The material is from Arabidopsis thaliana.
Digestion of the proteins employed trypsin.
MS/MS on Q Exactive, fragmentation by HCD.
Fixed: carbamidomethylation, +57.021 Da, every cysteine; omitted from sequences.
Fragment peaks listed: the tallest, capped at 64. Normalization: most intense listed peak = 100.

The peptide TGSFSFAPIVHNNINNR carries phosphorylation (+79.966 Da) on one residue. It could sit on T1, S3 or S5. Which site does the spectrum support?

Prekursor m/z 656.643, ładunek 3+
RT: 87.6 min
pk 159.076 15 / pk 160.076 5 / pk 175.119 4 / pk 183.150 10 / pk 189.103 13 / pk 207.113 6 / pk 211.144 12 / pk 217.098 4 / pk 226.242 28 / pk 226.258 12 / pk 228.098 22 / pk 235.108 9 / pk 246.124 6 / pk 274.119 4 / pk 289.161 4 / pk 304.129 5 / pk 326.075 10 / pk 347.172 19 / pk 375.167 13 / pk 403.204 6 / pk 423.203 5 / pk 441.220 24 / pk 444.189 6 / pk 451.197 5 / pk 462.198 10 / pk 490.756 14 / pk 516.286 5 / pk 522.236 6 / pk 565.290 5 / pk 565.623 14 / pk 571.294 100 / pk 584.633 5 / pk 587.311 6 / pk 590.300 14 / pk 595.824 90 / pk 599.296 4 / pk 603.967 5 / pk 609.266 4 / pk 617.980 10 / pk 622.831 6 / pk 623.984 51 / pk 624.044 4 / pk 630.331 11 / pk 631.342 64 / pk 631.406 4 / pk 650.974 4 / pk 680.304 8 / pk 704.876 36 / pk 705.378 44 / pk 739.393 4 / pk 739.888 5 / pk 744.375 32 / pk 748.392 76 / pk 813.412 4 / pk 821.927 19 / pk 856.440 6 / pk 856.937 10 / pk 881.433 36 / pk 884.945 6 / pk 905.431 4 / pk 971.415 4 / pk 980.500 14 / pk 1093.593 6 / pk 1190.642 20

With the modification on S3 there is a fit to b2 at 159.076 and y15++ at 905.431; with it on T1 there is not. Evidence: b3 at 326.075, y13++ at 748.392 and y14++ at 821.927. Fits S3. Does not fit S5. The location is S3: TGS[Phospho]FSFAPIVHNNINNR.

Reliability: almost certain, 99%
Annotation: 159.076 [b2], 175.119 [y1], 183.150 [int(PI-CO)], 207.113 [int(FS-CO)], 211.144 [int(PI)], 217.098 [int(FS-H2O)], 228.098 [b3-H3PO4], 235.108 [int(FS)], 289.161 [y2], 326.075 [b3], 375.167 [b4-H3PO4], 403.204 [y3], 441.220 [y7++], 462.198 [b5-H3PO4], 490.756 [y8++], 516.286 [y4], 587.311 [y10-NH3++], 595.824 [y10++], 609.266 [b6-H3PO4], 622.831 [y11-NH3++], 623.984 [precursor-H3PO4+++], 630.331 [y5], 631.342 [y11++], 650.974 [precursor-NH3+++], 680.304 [b7-H3PO4], 704.876 [y12++], 705.378 [y12++ isotope], 739.393 [y13-H2O++], 739.888 [y13-H2O++ isotope], 744.375 [y6], 748.392 [y13++], 813.412 [y14-NH3++], 821.927 [y14++], 856.440 [y15-H3PO4++], 856.937 [y15-H3PO4++ isotope], 881.433 [y7], 884.945 [y16-H3PO4++], 905.431 [y15++], 980.500 [y8], 1093.593 [y9], 1190.642 [y10]